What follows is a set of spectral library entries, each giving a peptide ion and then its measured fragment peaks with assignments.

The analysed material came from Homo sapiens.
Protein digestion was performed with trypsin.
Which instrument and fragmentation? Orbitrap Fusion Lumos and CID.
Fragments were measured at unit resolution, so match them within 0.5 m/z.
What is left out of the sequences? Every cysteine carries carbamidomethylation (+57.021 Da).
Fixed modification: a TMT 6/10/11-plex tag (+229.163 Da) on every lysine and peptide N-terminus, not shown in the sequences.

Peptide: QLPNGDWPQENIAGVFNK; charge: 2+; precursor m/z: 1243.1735
-----
854.3 Th / 1000 b(6)
1631.7 Th / 798 y(12)
1632.7 Th / 763 y(12) 13C
1445.6 Th / 498 y(11)
1446.6 Th / 383 y(11) 13C
855.3 Th / 370 b(6) 13C
1040.4 Th / 308 b(7)
864.4 Th / 222 y(6)
793.4 Th / 204 y(5)
471.2 Th / 192 b(2)
1041.4 Th / 187 b(7) 13C
637.3 Th / 180 y(3)
1091.6 Th / 156 y(8)
1849.7 Th / 149 b(15) 13C
1622.7 Th / 132 b(12) 13C
1848.8 Th / 126 b(15)
1633.6 Th / 121
1692.7 Th / 119 b(13)
1621.7 Th / 113 b(12)
1064.7 Th / 106 y(17)^2
1008.1 Th / 106 y(16)^2
1693.7 Th / 105 b(13) 13C
1234.6 Th / 98
1394.6 Th / 94 b(10)
865.3 Th / 92 y(6) 13C
1631.1 Th / 87
794.3 Th / 84 y(5) 13C
358.1 Th / 83 b(1)
1225.7 Th / 83
1614.7 Th / 81 y(12)-NH3
1220.5 Th / 71 y(9)
837.3 Th / 68 b(6)-NH3
1615.7 Th / 68 y(12)-NH3 13C
1447.7 Th / 68
1221.5 Th / 65 y(9) 13C
1996.8 Th / 63 y(16)-H2O
1211.9 Th / 62
638.3 Th / 61 y(3) 13C
1265.5 Th / 61 b(9)
682.2 Th / 60 b(4)
1092.6 Th / 60 y(8) 13C
977.5 Th / 58 y(7)
1803.7 Th / 54 y(14)
1508.6 Th / 54 b(11)
1997.8 Th / 53
1395.5 Th / 52 b(10) 13C
490.2 Th / 51 y(2)
1012.4 Th / 47 a(7)
1998.7 Th / 46
739.2 Th / 45 b(5)
853.3 Th / 44
1509.5 Th / 42 b(11) 13C
1348.7 Th / 42 y(10)
472.2 Th / 41
1613.8 Th / 41 y(12)-H2O
1165.6 Th / 39
1211.1 Th / 39
1042.3 Th / 39
1428.6 Th / 39 y(11)-NH3
1995.8 Th / 39 b(16)
1216.9 Th / 38
1166.4 Th / 36
1750.6 Th / 35
1850.7 Th / 34
-----
Reliability: 0.99

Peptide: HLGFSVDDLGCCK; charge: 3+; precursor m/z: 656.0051
-----
607.4 Th / 1000 b(9)^2
550.8 Th / 939 b(8)^2
753.2 Th / 732 y(4)
536.2 Th / 612 y(2)
635.5 Th / 462 b(10)^2
716.4 Th / 385
634.5 Th / 353
715.7 Th / 325 b(11)^2 or y(10)^2
650.3 Th / 320 prec-H2O^3
376.2 Th / 281 y(1)
696.2 Th / 270 y(3)
754.2 Th / 269 y(4) 13C
377.1 Th / 261
636.2 Th / 246
640.6 Th / 199
641.9 Th / 195 y(9)^2
493.2 Th / 191 b(7)^2
645.6 Th / 189
896.3 Th / 176
796.4 Th / 164
644.1 Th / 161
593.4 Th / 155
697.3 Th / 152 y(3) 13C
638.2 Th / 142
537.2 Th / 139
906.5 Th / 137
348.7 Th / 133 y(3)^2
433.8 Th / 133 y(5)^2
608.2 Th / 133
543.2 Th / 122
647.9 Th / 121
619.5 Th / 119
647.2 Th / 117
230.1 Th / 116
870.1 Th / 114
755.1 Th / 114
587.0 Th / 107
768.3 Th / 106
644.7 Th / 106
624.2 Th / 100
701.6 Th / 99
1096.3 Th / 99 y(7)
630.4 Th / 96
707.2 Th / 93
426.9 Th / 90 b(6)-H2O^2
897.5 Th / 87
639.1 Th / 86
386.1 Th / 85 b(5)^2
633.5 Th / 84
904.5 Th / 84
544.2 Th / 83
1100.4 Th / 82 b(8)
813.2 Th / 81
702.4 Th / 76
582.4 Th / 74
1213.5 Th / 74 b(9)
632.7 Th / 73 y(9)-H2O^2
592.3 Th / 72
585.4 Th / 72
584.2 Th / 70
848.7 Th / 69
1153.4 Th / 69
981.3 Th / 67 y(6)
1082.4 Th / 66 b(8)-H2O
-----
Reliability: 0.99